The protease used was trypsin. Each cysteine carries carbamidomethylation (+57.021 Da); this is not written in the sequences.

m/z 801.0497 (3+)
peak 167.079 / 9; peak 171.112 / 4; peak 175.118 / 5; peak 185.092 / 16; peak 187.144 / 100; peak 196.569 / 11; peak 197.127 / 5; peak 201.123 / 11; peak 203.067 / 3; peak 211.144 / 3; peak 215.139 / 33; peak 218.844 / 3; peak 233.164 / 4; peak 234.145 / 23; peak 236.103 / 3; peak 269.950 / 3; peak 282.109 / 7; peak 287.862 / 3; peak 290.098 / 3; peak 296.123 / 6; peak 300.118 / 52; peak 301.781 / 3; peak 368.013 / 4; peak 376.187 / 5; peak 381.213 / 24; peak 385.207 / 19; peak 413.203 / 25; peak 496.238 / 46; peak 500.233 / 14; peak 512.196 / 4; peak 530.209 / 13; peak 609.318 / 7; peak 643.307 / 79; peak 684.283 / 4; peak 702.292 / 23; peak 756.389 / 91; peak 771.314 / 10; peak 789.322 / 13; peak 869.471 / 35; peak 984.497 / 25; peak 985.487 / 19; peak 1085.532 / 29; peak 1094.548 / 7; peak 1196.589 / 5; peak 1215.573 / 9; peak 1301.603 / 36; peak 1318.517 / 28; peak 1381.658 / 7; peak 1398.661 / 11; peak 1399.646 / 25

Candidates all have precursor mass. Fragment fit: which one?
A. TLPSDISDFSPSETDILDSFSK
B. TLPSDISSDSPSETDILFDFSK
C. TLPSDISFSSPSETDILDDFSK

The answer is B. Count of matched b and y ions: 3 for A, 11 for B and 4 for C.

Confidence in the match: 0.99
Peaks accounted for:
187.144 → a2
756.389 → y6
643.307 → y5
300.118 → int. PSD
496.238 → y4
1301.603 → y11
869.471 → y7
215.139 → b2
1085.532 → y9
984.497 → y8
413.203 → int. LPSD
381.213 → y3
234.145 → y2
185.092 → int. PS
500.233 → int. PSDIS
530.209 → int. PSETD
201.123 → int. IS
1398.661 → y12
167.079 → int. PS-H2O
282.109 → int. PSD-H2O
1381.658 → y12-NH3
609.318 → b6-H2O
1196.589 → y10-H2O
376.187 → int. LFD
197.127 → b2-H2O
211.144 → int. LP
290.098 → int. SSD
203.067 → int. SD